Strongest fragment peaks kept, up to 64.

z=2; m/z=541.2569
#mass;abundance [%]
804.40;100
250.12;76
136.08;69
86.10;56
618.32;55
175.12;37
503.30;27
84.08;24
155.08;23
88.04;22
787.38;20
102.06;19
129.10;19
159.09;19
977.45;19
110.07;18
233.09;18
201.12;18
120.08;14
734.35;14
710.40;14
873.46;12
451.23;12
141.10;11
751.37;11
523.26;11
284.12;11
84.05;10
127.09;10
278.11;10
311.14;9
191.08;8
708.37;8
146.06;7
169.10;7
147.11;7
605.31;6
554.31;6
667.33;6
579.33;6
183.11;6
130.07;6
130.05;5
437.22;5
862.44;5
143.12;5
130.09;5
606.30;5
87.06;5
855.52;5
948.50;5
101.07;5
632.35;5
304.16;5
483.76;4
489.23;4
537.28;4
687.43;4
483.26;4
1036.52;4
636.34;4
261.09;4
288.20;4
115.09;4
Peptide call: NYWDNTLR
Est. probability: 99%
Lower-ranked matches: none found
Modified residues: none | Calculated mass: 1080.4989 Da | Matched intensity: 52% | Backbone bonds with an ion: 5 of 7 | Order not fixed by the main ion series: N1-Y2, N5-T6
What each peak is: {"86.10": "immonium L/I", "87.06": "a(1)", "88.04": "immonium D", "136.08": "immonium Y", "159.09": "immonium W", "175.12": "y(1)", "250.12": "a(2)", "261.09": "b(2)-NH3", "278.11": "b(2)", "288.20": "y(2)", "503.30": "y(4)", "618.32": "y(5)", "787.38": "y(6)-NH3", "804.40": "y(6)"}

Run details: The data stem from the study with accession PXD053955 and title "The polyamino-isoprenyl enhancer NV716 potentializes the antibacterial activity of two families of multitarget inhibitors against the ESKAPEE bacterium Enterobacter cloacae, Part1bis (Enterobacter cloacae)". The sample was obtained from Enterobacter cloacae. Conditions of this sample: strain: ATCC 23355; material: cell lysate; extract: streptavidin enrichment of click-labelled proteins. Digestion: trypsin. For these measurements the instrument was Q Exactive Plus. Fragment m/z values are singly charged equivalents where a charge could be assigned, and as recorded otherwise.